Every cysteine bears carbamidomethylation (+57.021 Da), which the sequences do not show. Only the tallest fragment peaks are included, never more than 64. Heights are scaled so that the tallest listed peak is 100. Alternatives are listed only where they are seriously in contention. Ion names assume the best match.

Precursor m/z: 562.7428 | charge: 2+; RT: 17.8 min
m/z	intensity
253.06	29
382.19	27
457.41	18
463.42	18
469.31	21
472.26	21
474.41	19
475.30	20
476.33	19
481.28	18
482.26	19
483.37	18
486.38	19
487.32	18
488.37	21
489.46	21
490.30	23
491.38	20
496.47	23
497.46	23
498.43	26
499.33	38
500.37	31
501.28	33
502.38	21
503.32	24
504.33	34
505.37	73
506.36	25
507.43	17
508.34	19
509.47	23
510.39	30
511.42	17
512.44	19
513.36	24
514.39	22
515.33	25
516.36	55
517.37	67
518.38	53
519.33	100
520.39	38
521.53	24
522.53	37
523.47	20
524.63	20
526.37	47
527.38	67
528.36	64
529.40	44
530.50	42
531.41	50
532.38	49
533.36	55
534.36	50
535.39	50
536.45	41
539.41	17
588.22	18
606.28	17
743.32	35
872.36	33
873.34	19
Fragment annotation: y5 = 519.33, y7 +SH = 743.32, y8 +E = 872.36, y9²⁺ +H = 505.37, b2 +DH = 253.06, b3 +E = 382.19, b4 +S = 469.31, b5 +H = 606.28, b5-H2O = 588.22, y5+i = 520.39
Top candidate: DHESHPGMSK 99%
Chemical formula: C45H69N15O17S; Calculated monoisotopic mass: 1123.4717 Da; Matched intensity: 19%; Bonds covered: 5 of 9; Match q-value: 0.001; Protein's organism: Trypanosoma cruzi

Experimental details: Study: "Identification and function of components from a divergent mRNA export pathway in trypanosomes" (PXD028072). Source species: Trypanosoma cruzi Dm28c. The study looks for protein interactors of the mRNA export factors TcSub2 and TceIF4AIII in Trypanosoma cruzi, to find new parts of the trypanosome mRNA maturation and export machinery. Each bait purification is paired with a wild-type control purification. The sample: strain: Dm28c; genotype: wild type. The protease here was trypsin. The spectra were recorded on LTQ Orbitrap XL ETD. The fragment scans are low resolution (about ±0.5 m/z).